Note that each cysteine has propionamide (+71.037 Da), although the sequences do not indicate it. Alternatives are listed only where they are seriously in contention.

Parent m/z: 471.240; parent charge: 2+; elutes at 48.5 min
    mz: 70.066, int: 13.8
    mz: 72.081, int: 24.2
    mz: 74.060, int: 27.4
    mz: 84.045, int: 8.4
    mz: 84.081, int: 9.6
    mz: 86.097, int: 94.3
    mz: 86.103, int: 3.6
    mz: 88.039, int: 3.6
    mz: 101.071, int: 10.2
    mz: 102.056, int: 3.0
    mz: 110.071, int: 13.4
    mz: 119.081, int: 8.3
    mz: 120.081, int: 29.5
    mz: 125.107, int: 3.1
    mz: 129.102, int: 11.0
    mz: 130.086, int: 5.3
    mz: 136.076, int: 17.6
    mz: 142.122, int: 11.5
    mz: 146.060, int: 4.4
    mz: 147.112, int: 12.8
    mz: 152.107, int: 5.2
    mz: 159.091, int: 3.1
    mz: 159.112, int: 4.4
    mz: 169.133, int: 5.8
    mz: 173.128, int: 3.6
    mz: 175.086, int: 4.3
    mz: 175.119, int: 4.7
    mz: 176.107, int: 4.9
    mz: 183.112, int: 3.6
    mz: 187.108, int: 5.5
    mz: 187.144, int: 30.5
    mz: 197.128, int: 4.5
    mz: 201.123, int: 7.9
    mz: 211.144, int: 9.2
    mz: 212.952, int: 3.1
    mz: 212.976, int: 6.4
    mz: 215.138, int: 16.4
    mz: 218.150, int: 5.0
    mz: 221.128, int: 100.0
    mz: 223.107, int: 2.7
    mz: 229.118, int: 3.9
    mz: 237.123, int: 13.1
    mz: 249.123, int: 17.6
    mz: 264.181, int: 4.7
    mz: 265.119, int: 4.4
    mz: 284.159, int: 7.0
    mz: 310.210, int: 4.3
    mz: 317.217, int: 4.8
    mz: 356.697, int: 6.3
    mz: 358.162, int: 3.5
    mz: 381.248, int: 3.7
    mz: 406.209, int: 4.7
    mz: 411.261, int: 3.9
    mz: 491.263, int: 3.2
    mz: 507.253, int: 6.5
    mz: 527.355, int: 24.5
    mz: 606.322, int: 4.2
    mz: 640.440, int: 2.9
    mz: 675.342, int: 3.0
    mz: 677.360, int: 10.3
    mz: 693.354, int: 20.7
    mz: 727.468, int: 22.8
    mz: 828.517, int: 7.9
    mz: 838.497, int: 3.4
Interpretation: TFSVTGW(+15.99)K (75%)
Measured neutral mass: 940.465 Da
Interpreted peaks: y1 = 147.112; y3 = 406.209; y4 = 507.253; y5 = 606.322; y6 = 693.354; b2 = 249.123; y1-18 = 129.102; y1-17 = 130.086; y6-18 = 675.342; a1 = 74.060; a2 = 221.128; imm. V = 72.081; imm. K-17 = 84.081; imm. F = 120.081; imm. W = 159.091

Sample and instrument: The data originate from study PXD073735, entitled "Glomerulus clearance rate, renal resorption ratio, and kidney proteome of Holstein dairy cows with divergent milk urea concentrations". Biological source: Bos taurus. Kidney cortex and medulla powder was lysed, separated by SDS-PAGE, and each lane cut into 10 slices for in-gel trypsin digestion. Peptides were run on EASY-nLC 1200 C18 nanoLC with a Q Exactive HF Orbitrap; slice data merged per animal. enzyme=trypsin. Run on Q Exactive HF.